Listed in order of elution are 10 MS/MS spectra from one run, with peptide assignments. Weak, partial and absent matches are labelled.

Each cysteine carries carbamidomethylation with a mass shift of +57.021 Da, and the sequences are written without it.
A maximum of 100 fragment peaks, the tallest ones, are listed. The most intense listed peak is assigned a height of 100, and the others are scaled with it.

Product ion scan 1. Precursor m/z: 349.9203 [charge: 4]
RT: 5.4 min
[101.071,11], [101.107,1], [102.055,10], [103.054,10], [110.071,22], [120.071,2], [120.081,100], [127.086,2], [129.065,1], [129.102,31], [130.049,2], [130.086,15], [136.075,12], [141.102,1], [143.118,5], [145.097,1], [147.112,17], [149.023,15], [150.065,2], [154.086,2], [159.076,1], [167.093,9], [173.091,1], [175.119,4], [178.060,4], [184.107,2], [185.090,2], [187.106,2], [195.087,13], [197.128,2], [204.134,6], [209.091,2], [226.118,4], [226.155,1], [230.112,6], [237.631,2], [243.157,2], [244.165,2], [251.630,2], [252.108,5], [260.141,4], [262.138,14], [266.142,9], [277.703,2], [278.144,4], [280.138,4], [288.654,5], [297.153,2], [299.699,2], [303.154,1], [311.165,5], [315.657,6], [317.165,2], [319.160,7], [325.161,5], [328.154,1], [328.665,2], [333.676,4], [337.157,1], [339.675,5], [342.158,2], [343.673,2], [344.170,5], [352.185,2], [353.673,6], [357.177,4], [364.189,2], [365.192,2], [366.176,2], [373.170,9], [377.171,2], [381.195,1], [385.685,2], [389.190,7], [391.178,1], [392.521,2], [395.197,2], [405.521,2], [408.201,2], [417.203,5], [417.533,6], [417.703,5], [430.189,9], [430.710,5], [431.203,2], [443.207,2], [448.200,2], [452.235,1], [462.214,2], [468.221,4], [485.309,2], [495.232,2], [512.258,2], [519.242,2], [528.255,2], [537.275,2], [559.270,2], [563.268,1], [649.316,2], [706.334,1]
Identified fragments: no ion series assigned
Proposed peptide: no reliable match

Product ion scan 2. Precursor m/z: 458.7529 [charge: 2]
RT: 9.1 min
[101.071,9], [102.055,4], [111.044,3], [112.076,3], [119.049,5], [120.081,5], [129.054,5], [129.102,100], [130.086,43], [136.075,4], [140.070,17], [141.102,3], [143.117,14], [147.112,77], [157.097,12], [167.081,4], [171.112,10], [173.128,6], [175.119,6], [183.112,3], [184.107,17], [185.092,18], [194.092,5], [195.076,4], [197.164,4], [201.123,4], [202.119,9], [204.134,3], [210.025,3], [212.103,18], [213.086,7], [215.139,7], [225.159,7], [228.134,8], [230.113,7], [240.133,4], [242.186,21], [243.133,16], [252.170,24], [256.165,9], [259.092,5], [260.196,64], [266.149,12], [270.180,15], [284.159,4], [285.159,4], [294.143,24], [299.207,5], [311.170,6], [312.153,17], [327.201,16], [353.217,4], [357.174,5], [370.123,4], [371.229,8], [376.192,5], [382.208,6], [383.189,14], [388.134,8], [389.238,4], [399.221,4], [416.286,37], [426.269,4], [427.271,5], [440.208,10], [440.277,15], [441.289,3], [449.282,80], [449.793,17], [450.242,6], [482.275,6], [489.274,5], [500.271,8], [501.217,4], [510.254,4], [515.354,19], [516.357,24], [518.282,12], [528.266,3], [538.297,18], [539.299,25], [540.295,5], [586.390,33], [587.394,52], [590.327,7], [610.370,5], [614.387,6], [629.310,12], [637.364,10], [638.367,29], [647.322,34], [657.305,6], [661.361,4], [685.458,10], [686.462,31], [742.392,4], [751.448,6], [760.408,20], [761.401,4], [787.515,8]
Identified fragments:
imm. E	102.055
a1	129.102
y1-NH3	130.086
y1	147.112
b1	157.097
a2	242.186
b2-H2O	252.170
y2	260.196
b2	270.180
internal EEE-H2O	370.123
a3	371.229
internal EEE	388.134
y3	389.238
b3	399.221
precursor-NH3²⁺	450.242
y4-H2O	500.271
internal LEEE	501.217
b4-H2O	510.254
y4	518.282
b4	528.266
y5-H2O	629.310
y5	647.322
b5	657.305
y6-H2O	742.392
y6	760.408
Proposed peptide: [Formyl]-KLEEELK (0.90)
Residues whose order the peaks leave open: none

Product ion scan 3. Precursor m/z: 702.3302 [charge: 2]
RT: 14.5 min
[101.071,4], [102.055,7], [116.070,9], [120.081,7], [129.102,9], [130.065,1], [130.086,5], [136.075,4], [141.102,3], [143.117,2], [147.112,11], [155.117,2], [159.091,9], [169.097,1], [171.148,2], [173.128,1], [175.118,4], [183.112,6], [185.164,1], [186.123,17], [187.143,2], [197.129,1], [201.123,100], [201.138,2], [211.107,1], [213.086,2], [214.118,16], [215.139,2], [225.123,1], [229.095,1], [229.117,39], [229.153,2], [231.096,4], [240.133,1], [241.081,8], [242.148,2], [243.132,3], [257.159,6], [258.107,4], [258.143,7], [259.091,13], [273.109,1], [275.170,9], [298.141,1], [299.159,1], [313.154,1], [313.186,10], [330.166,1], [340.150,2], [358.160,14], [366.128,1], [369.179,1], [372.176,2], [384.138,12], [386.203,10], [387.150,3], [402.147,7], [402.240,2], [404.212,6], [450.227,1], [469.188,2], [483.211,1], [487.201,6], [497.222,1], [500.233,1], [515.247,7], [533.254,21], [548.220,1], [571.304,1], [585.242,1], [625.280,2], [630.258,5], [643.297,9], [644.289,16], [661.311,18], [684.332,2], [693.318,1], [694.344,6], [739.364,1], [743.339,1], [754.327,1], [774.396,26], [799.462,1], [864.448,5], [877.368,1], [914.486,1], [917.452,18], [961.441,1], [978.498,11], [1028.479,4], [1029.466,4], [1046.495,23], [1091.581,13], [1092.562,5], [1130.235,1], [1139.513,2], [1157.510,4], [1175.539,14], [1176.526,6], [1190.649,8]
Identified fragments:
imm. Q	101.071
imm. E	102.055
y1-H2O	129.102
y1-NH3	130.086
y1	147.112
a2	201.123
b2-H2O	211.107
internal LE-CO	215.139
internal LE-H2O	225.123
b2	229.117
internal EE-CO	231.096
internal EE-H2O	241.081
internal LQ	242.148
internal LE	243.132
y2-H2O	257.159
internal QE	258.107
y2-NH3	258.143
internal EE	259.091
internal EE[Methyl]	273.109
y2	275.170
a3	330.166
b3-H2O	340.150
b3	358.160
internal LEE	372.176
internal EEE[Methyl]-H2O	384.138
y3-H2O	386.203
internal QEE	387.150
internal EEE[Methyl]	402.147
y3	404.212
y7-H2O²⁺	450.227
b4-H2O	469.188
b4	487.201
internal LQEE	500.233
y4-H2O	515.247
y4	533.254
b5	630.258
y5-H2O	643.297
y5-NH3	644.289
y5	661.311
precursor-H2O²⁺	693.318
b6	743.339
y6	774.396
y7	917.452
y8-H2O	1028.479
y8-NH3	1029.466
y8	1046.495
y9	1175.539
Proposed peptide: DLEEE[Methyl]LQEEQK (0.90)
Organism: Dictyostelium discoideum | Residues whose order the peaks leave open: D1-L2

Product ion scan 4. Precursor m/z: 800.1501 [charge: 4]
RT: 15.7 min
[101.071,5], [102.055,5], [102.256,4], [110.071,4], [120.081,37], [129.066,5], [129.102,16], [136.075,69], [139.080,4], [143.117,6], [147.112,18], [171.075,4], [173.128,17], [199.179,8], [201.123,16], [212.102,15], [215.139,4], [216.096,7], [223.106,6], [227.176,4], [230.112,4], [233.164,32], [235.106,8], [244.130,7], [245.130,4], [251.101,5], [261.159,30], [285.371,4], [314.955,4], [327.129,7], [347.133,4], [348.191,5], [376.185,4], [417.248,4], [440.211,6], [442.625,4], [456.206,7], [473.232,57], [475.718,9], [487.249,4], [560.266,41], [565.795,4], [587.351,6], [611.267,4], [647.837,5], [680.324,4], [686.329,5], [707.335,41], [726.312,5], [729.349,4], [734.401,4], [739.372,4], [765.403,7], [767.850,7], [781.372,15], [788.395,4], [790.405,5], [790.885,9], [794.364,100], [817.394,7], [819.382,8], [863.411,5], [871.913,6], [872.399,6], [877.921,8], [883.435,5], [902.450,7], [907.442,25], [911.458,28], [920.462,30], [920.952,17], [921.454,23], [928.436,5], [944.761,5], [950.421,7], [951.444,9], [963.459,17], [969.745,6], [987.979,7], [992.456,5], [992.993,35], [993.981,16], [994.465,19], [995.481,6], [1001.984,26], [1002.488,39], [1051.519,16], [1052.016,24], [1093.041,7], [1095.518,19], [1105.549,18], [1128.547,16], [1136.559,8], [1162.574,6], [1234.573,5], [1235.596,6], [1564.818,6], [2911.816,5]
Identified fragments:
imm. Q	101.071
imm. H	110.071
imm. F	120.081
y1-H2O	129.102
imm. Y	136.075
y1	147.112
internal VT-CO	173.128
internal VT	201.123
internal PN	212.102
internal SY-CO	223.106
internal QT	230.112
a2	233.164
internal FS	235.106
y2-H2O	244.130
internal SY	251.101
b2	261.159
internal PND	327.129
b3	348.191
y3	376.185
y4-NH3	456.206
y4	473.232
y5	560.266
y6	707.335
b14²⁺	790.405
y7	794.364
y8	907.442
b17²⁺	920.952
b17²⁺ isotope	921.454
b18-NH3²⁺	993.981
y9	994.465
b18²⁺	1002.488
b19²⁺	1052.016
y10	1095.518
Proposed peptide: IFSPLN[Deamidated]DKPVTHQTSSSYVTSLSFSPNDK (0.40) / IFSPLNDKPVTHQTSSSYVTSLSFSPNDK with an M+1 precursor (0.35) / IFSPLNDKPVTHQ[Deamidated]TSSSYVTSLSFSPNDK (0.10)
Organism: Dictyostelium discoideum

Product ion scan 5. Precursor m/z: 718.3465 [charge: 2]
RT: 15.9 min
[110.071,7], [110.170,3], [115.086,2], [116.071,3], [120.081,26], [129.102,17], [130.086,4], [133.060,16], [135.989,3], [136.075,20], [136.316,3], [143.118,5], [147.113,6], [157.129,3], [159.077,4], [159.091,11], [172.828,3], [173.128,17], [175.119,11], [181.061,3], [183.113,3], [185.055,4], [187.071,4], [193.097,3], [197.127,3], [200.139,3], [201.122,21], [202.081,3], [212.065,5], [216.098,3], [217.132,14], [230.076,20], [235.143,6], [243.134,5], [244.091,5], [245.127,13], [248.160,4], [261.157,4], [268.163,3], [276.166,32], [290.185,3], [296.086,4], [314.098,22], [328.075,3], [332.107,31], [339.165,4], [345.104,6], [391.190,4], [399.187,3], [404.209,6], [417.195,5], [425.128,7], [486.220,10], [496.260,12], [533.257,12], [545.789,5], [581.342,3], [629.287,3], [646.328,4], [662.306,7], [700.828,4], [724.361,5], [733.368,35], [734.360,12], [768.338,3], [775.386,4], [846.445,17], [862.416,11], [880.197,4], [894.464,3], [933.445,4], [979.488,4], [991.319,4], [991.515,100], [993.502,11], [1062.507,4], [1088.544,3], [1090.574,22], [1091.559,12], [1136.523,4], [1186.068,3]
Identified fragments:
imm. F	120.081
y1-H2O	129.102
y1-NH3	130.086
y1	147.113
a2	202.081
b2-H2O	212.065
b2	230.076
b3-NH3	328.075
b3	345.104
y3	404.209
b4-NH3	425.128
y4	533.257
y9²⁺	545.789
y5	646.328
y6	733.368
y7	846.445
y9	1090.574
Proposed peptide: DNDPFLSIEQEK with an M+1 precursor (0.90)
Organism: Dictyostelium discoideum | Residues whose order the peaks leave open: D1-N2, P4-F5, Q10-E11

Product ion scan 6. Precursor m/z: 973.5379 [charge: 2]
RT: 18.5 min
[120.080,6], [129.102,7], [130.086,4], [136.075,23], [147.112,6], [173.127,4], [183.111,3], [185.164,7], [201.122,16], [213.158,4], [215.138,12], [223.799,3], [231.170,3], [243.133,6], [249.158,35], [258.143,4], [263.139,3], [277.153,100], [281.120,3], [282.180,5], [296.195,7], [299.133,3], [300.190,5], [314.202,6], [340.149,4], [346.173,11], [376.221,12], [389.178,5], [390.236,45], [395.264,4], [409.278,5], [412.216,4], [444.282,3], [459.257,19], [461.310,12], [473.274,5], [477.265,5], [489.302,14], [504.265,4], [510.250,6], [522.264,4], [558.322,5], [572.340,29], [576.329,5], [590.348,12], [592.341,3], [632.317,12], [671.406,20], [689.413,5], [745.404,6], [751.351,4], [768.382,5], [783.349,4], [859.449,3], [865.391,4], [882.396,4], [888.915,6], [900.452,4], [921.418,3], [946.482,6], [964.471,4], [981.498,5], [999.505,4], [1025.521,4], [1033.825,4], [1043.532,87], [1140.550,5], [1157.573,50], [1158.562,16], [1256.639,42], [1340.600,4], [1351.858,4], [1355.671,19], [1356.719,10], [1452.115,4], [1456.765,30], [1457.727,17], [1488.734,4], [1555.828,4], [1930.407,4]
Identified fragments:
y1-H2O	129.102
y1-NH3	130.086
imm. Y	136.075
y1	147.112
internal VT-CO	173.127
internal VT-H2O	183.111
internal LV-CO	185.164
internal VT	201.122
internal LV	213.158
a2	249.158
y2-H2O	258.143
b2	277.153
internal VTV-H2O	282.180
internal NPS	299.133
internal VTV	300.190
b3	390.236
internal PSNL	412.216
a4	461.310
b4	489.302
y4	504.265
y9²⁺	522.264
b5-H2O	572.340
b5	590.348
y5	632.317
b6-H2O	671.406
b6	689.413
y6	745.404
y7	859.449
y8	946.482
y9-H2O	1025.521
y9	1043.532
y10-NH3	1140.550
y10	1157.573
y11	1256.639
y13	1456.765
y14	1555.828
Proposed peptide: YLLVTVVNPSNLQEVEK with an M+1 precursor (0.99)
Organism: Dictyostelium discoideum | Residues whose order the peaks leave open: Y1-L2, E14-E16

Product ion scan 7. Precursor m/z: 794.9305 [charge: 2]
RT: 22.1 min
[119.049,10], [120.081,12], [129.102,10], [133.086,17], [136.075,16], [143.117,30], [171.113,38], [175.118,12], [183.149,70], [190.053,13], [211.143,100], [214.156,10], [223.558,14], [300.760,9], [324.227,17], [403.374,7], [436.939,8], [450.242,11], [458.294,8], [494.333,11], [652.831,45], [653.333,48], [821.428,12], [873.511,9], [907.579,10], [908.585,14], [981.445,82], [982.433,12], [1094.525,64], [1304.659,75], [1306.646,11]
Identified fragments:
imm. F	120.081
a2	143.117
b2	171.113
y1	175.118
internal IP-CO	183.149
internal IP	211.143
internal IIP	324.227
y3	450.242
b5	494.333
y10²⁺	652.831
y10²⁺ isotope	653.333
y7	981.445
y8	1094.525
y10	1304.659
Proposed peptide: GIIPLICEELFQR with an M+1 precursor (0.99)
Organism: Dictyostelium discoideum | Residues whose order the peaks leave open: G1-I2, P4-L5, C7-L10, F11-Q12

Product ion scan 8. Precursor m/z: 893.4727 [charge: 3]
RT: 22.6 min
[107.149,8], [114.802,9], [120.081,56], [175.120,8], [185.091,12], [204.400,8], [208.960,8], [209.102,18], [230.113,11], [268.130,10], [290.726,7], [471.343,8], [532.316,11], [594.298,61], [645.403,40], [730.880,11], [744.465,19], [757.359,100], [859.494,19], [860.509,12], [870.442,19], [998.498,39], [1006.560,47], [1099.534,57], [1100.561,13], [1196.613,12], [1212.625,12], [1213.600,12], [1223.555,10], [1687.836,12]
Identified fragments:
imm. F	120.081
y1	175.120
internal PS	185.091
b2	209.102
internal TQ	230.113
b5	532.316
y5	594.298
b6	645.403
b7	744.465
y6	757.359
b8	859.494
y7	870.442
y8	998.498
b9	1006.560
y9	1099.534
y10	1212.625
Proposed peptide: HAPILLVDFPSTSSLTQIYGTFNR with an M+1 precursor (0.99)
Organism: Dictyostelium discoideum | Residues whose order the peaks leave open: H1-A2, P3-L5, P10-S14, G20-N23

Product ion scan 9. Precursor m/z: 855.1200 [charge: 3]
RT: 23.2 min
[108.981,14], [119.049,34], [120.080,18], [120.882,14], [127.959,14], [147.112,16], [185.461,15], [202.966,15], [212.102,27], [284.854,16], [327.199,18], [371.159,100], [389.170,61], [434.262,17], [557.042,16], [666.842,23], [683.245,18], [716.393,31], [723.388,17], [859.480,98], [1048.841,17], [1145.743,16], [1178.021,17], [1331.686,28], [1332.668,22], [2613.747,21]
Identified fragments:
imm. F	120.080
y1	147.112
b3	327.199
y4	434.262
b6	716.393
y8	859.480
y12	1331.686
Proposed peptide: VVQFEILSSDLPNFNPNTLSSIK with an M+1 precursor (0.70) / VVQFEILSSDLPN[Deamidated]FNPNTLSSIK (0.10) / VVQFEILSSDLPNFN[Deamidated]PNTLSSIK (0.10)
Organism: Dictyostelium discoideum

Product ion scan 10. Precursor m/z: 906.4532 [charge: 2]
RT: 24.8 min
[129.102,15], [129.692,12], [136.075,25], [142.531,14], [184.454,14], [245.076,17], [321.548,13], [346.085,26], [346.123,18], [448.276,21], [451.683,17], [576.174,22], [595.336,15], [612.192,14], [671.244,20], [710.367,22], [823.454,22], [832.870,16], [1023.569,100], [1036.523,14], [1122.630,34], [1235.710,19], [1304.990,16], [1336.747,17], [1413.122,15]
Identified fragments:
y1-H2O	129.102
internal DE	245.076
b3	346.085
internal DET	346.123
y4	448.276
b5	576.174
y5	595.336
b6-H2O	671.244
y6	710.367
y7	823.454
y9	1023.569
y10	1122.630
y11	1235.710
y12	1336.747
Proposed peptide: DDDETLVSIIDFTVTK with an M+1 precursor (0.99)
Organism: Dictyostelium discoideum | Residues whose order the peaks leave open: S8-I9, T13-K16

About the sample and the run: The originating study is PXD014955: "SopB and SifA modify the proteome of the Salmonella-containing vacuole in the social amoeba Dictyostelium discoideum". Species in the dataset: Dictyostelium discoideum and Salmonella enterica subsp. enterica serovar Typhimurium str. 14028S. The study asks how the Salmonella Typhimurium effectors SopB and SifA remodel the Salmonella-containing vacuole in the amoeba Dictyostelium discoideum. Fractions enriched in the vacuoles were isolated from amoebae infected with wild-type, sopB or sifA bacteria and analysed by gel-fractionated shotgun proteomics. Recorded for this sample: fraction: gel slice 2. Cleavage enzyme: trypsin. Peptides were fragmented with HCD and the spectra were recorded on Q Exactive.